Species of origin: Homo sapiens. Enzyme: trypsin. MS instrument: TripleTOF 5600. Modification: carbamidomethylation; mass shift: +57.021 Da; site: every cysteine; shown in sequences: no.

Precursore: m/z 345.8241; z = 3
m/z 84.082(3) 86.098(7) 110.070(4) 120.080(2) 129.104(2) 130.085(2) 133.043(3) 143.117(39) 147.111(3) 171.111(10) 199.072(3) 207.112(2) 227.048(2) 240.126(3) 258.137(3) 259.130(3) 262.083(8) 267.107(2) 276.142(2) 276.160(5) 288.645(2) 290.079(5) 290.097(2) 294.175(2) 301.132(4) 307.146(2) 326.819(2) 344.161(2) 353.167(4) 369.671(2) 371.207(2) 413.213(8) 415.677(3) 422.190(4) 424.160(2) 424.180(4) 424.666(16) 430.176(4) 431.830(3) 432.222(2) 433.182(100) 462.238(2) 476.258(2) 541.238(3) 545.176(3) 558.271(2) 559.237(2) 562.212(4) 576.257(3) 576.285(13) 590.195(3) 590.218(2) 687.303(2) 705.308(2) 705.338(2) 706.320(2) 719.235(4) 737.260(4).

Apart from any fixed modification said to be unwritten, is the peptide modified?
None.

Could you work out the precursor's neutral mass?
Mass (neutral) 1034.450 Da, computed as (m/z − 1.00728) × 3.

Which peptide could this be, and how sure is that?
{"GICEYHEK": "99%"}

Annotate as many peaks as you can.
84.08 [Imm-K-NH3], 86.10 [Imm-L/I], 110.07 [Imm-H], 129.10 [y1-H2O], 130.09 [y1-NH3], 133.04 [Imm-C(cam)], 143.12 [a2], 147.11 [y1], 171.11 [b2], 207.11 [y3^2+], 259.13 [y2-NH3], 276.16 [y2], 288.65 [y4^2+], 290.08 [internal-CE], 301.13 [internal-YH], 326.82 [y7^3+], 344.16 [y5-H2O^2+], 353.17 [y5^2+], 413.21 [y3], 424.18 [y6-H2O^2+], 424.67 [y6-NH3^2+], 430.18 [internal-EYH], 433.18 [y6^2+], 558.27 [y4-H2O], 576.29 [y4], 687.30 [y5-H2O], 705.31 [y5]